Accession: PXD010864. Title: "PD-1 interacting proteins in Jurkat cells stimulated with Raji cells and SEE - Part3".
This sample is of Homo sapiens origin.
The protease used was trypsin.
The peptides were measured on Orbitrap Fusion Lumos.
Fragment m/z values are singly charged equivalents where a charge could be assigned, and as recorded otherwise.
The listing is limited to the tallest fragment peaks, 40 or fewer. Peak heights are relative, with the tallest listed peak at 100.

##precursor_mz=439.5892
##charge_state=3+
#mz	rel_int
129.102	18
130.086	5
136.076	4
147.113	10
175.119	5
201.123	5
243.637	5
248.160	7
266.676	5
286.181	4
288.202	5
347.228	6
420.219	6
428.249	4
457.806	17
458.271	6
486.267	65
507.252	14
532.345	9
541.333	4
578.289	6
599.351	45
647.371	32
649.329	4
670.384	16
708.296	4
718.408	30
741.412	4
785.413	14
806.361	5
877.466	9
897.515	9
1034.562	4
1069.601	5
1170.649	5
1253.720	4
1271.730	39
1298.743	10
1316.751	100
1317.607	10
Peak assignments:
y1+ +K	147.113
y2+ +T	248.160
y3+ +V	347.228
y4+ +K[+57.0215]	532.345
y4++	266.676
y5+ +D	647.371
y6+ +A	718.408
b4+	486.267
b4++	243.637
b5+ +L	599.351
b6+ +A	670.384
b7+ +D	785.413
b9+ +K[+57.0215]V	1069.601
b10+ +T	1170.649
y1-H2O+	129.102
y1-NH3+	130.086
a4+	458.271
p+	1316.751
internal VT	201.123
Proposed peptides:
1) VRTELADK[+57.0215]VTK [90%]
PTMs: carbamidomethylation on K8
Molecular formula: C56H101N17O19
Calculated monoisotopic mass: 1315.7460 Da
Precursor mass error: -0.1 ppm
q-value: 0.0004
Source protein: Myosin-9 (MYH9, P35579)
Position in protein: 1267-1277
Protein's organism: Homo sapiens